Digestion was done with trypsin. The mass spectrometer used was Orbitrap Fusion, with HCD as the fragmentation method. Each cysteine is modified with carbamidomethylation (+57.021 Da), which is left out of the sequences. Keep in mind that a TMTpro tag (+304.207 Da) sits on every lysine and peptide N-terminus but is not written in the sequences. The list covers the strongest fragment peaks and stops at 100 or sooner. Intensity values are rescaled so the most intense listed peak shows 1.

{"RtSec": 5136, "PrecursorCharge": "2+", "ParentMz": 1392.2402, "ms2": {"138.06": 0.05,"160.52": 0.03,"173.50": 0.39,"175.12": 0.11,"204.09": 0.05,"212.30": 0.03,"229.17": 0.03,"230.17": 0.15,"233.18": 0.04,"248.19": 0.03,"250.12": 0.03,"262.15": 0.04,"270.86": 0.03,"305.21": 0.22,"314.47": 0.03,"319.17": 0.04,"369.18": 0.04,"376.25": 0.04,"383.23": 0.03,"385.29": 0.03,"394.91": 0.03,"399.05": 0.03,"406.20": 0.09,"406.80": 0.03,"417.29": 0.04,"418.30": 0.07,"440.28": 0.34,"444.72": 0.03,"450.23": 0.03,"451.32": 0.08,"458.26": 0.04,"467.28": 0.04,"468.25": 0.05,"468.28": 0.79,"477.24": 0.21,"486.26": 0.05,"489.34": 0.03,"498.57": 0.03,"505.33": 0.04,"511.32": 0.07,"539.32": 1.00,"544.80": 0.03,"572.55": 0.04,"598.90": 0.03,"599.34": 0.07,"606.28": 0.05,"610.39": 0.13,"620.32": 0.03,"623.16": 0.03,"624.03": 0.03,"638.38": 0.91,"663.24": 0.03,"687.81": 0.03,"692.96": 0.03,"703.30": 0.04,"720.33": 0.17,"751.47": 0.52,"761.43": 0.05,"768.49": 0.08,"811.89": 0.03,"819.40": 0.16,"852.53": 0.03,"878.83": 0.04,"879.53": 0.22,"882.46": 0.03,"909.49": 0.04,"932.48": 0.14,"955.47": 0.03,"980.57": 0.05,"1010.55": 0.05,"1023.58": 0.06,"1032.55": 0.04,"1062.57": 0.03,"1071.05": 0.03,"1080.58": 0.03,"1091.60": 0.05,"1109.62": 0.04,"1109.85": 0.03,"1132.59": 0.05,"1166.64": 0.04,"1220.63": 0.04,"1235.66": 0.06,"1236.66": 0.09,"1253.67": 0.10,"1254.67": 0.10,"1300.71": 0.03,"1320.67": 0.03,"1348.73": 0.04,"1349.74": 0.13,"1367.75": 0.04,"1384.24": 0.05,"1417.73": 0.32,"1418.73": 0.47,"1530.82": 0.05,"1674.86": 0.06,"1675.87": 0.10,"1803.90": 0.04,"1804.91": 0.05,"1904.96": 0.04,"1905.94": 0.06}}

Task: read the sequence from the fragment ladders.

With m/z 1392.2402 and charge 2+, the precursor has a neutral mass of 2782.466 Da.

y ions, from the C-terminus, starting at water plus a proton (19.018):
y1 175.12: +156.10 = R
y2 262.15: +87.03 = S
y3 319.17: +57.02 = G
y4 406.20: +87.03 = S
y5 477.24: +71.04 = A
y6 606.28: +129.04 = E
y7 720.33: +114.05 = N
y8 819.40: +99.07 = V
y9 932.48: +113.08 = L/I
y11 1132.59: +200.11 = a gap that fits L/I + S, or T + V (order open)
y13 1320.67: +188.08 = a gap that fits G + M, or S + T (order open)
y14 1417.73: +97.06 = P
y15 1530.82: +113.09 = L/I
y17 1674.86: +144.04 = a gap that fits G + S (order open)
y18 1803.90: +129.04 = E
y19 1904.96: +101.06 = T
Step from the last y ion to MH+: 878.51 = a gap of unknown composition

Starting from a proton (1.007), the b series reads from the N-terminus:
b1 468.28: +467.27 = Y with the terminal +304.21
b2 539.32: +71.04 = A
b3 638.38: +99.06 = V
b4 751.47: +113.09 = L/I
b5 879.53: +128.06 = Q
b6 980.57: +101.04 = T
b7 1109.62: +129.05 = E
b8 1166.64: +57.02 = G
b9 1253.67: +87.03 = S

These steps get as far as YAVLQTEGSLP(188.08 Da)(200.11 Da)LVNEASGSR, leaving the gaps open. I and L are not distinguished.

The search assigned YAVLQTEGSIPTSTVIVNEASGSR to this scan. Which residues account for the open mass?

TS accounts for the 188.08 gap (calc. 188.080).
TV accounts for the 200.11 gap (calc. 200.116).
The peptide's calculated mass is 2782.467 Da.

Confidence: 99%
Assigned peaks:
175.12: y_1
262.15: y_2
319.17: y_3
406.20: y_4
477.24: y_5
606.28: y_6
720.33: y_7
819.40: y_8
932.48: y_9
1132.59: y_11
1320.67: y_13
1417.73: y_14
1530.82: y_15
1674.86: y_17
1803.90: y_18
1904.96: y_19
468.28: b_1
539.32: b_2
638.38: b_3
751.47: b_4
879.53: b_5
980.57: b_6
1109.62: b_7
1166.64: b_8
1253.67: b_9
703.30: y_7-NH3
1091.60: b_7-H2O
1235.66: b_9-H2O
1348.73: b_10-H2O
1349.74: b_10-NH3
440.28: a_1
511.32: a_2
610.39: a_3
486.26: int. PTSTV
599.34: int. PTSTVI
305.21: cleaved tag
1236.66: b_9-H2O M+1
1254.67: b_9 M+1
1418.73: y_14 M+1
1675.87: y_17 M+1
1804.91: y_18 M+1